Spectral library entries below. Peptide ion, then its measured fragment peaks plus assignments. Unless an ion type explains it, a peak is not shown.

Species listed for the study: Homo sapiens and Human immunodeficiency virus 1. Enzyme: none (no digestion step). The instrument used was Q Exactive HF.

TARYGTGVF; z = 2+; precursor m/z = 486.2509
72.08 71% <imm V>
74.06 7% <a(1)>
120.08 81% <imm F>
129.10 26% <int. GV-CO>
136.08 56% <imm Y>
145.10 4% <a(2)>
157.10 3% <int. GV>
159.08 3% <int. GT>
166.09 100% <y(1)>
265.15 4% <y(2)>
329.19 5% <b(3)>
650.33 3% <b(6)>
679.35 3% <a(7)>
689.34 10% <b(7)-H2O>
707.35 40% <b(7)>
778.42 41% <a(8)>
788.40 3% <b(8)-H2O>
806.42 18% <b(8)>
Match confidence: 0.99

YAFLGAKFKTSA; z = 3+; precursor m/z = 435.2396
120.08 35% <imm F>
136.08 100% <imm Y>
177.09 6% <y(2)>
189.09 3% <int. TS>
191.12 15% <int. AF-CO>
207.11 31% <a(2)>
219.11 14% <int. AF>
233.16 17% <int. FL-CO>
235.11 7% <b(2)>
261.16 5% <int. FL>
276.17 2% <int. KF>
318.18 2% <int. FLG>
404.23 2% <int. GAKF>
406.23 3% <y(4)>
553.30 5% <y(5)>
681.39 6% <y(6)>
752.43 2% <y(7)>
791.44 3% <y(8)-H2O>
809.45 28% <y(8)>
922.54 18% <y(9)>
1069.60 12% <y(10)>
1140.64 15% <y(11)>
Match confidence: 0.99

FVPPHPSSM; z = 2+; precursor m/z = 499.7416
70.07 58% <imm P>
72.08 52% <imm V>
104.05 8% <imm M>
110.07 50% <imm H>
120.08 96% <imm F>
150.06 13% <y(1)>
219.15 100% <a(2)>
235.12 13% <int. PH>
237.09 10% <y(2)>
247.14 18% <b(2)>
332.17 11% <int. PPH>
421.18 13% <y(4)>
516.26 12% <int. PPHPS>
540.22 8% <y(5)-H2O>
603.29 12% <int. PPHPSS>
752.34 82% <y(7)>
Match confidence: 0.98

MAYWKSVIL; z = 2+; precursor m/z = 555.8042
84.08 30% <imm K-NH3>
86.10 100% <imm L/I>
104.05 26% <imm M>
132.10 24% <y(1)>
136.08 35% <imm Y>
175.09 26% <a(2)>
203.08 20% <b(2)>
245.19 12% <y(2)>
366.15 9% <b(3)>
428.29 5% <int. KSVI>
559.38 7% <y(5)>
745.46 7% <y(6)>
848.41 8% <b(7)-H2O>
866.42 6% <b(7)>
Match confidence: 0.99

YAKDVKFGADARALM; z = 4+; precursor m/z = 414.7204
120.08 54% <imm F>
136.08 100% <imm Y>
150.06 64% <y(1)>
207.11 46% <a(2)>
235.11 18% <b(2)>
412.27 12% <int. ARAL>
478.23 44% <b(4)>
577.30 19% <b(5)>
705.39 10% <b(6)>
852.46 10% <b(7)>
1095.55 13% <b(10)>
1322.68 70% <b(12)>
1365.73 37% <a(13)>
1393.72 42% <b(13)>
1478.81 48% <a(14)>
1506.81 19% <b(14)>
Match confidence: 0.99